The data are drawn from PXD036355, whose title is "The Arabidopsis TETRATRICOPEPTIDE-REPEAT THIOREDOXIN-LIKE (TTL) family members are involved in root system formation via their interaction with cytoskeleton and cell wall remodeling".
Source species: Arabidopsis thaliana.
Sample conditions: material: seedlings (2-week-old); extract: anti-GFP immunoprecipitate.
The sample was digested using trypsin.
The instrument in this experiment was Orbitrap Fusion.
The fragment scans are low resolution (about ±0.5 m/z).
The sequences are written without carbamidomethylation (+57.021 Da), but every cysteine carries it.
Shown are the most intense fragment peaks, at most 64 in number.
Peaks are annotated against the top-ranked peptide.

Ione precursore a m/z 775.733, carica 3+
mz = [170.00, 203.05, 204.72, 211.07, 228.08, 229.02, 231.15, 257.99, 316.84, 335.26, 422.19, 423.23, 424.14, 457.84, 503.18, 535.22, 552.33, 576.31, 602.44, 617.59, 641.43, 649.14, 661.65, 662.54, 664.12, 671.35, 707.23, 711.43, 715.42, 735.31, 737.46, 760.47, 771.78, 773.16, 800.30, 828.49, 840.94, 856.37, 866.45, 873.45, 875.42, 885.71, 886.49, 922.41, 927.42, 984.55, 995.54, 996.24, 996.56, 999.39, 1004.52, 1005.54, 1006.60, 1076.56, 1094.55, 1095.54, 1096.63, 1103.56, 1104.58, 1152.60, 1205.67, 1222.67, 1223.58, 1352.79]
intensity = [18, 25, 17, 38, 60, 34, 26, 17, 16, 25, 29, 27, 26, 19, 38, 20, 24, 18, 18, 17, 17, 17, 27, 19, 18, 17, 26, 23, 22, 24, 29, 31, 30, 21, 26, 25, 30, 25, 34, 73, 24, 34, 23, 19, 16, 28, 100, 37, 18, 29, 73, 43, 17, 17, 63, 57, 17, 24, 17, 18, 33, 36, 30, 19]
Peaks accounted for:
- y9, 995.54
- b9, 1004.52
- b8, 873.45
- y10, 1094.55
- b9+i, 1005.54
- b9²⁺, 503.18
- b18²⁺, 996.24
- y11, 1222.67
- y8, 866.45
- b7, 760.47
- y11+i, 1223.58
- y4, 422.19
- y12²⁺, 661.65
- y2-NH3, 231.15
- y3, 335.26
- b10, 1103.56
- b10²⁺, 552.33
- y7, 735.31
- y5, 535.22
- b10+i, 1104.58
- y10-H2O, 1076.56
Rank 1: GFVKNDVLMVQVEMEAISSTK, probability 0.99
Modified residues: none | Chemical formula: C101H169N25O33S2 | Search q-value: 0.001 | Measured neutral mass: 2324.177 Da | Order taken from the database: G1-V7, E15-A16, S19-K21